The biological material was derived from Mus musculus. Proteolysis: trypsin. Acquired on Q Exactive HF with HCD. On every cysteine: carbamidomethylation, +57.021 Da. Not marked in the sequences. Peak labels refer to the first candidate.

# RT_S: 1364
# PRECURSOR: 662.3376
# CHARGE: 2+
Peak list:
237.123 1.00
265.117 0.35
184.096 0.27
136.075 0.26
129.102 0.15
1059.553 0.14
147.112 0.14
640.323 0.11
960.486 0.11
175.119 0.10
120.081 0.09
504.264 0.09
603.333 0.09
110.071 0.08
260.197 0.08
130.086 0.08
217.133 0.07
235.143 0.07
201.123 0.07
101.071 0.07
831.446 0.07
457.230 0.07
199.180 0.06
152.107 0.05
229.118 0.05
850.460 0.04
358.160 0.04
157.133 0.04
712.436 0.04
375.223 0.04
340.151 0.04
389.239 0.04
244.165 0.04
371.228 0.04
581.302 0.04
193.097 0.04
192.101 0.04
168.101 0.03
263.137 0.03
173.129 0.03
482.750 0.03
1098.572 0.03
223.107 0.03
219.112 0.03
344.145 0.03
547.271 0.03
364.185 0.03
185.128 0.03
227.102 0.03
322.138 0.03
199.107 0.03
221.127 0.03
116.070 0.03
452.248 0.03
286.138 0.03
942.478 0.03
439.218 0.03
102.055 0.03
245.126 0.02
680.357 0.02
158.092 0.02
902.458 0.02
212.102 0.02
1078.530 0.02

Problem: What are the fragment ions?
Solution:
a2	237.123
b2	265.117
Y immonium	136.075
y1-H2O	129.102
y8	1059.553
y1	147.112
y7	960.486
y4	504.264
y5	603.333
y2	260.197
y1-NH3	130.086
YV-CO internal	235.143
VE-CO internal	201.123
y6	831.446
VEK(+100.02) internal	457.230
VE internal	229.118
EK(+100.02) internal	358.160
EK(+100.02)-H2O internal	340.151
y3	389.239
y3-H2O	371.228
YV internal	263.137
VDE internal	344.145
b3	364.185
y7-H2O	942.478
VEK(+100.02)-H2O internal	439.218
E immonium	102.055

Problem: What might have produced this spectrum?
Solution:
- TYVEK(+100.02)VDELK (99%)

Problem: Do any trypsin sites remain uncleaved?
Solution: No missed sites.

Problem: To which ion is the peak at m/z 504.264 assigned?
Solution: The identity of the m/z 504.264 peak is y4: the last 4 residues (DELK), charge 1+.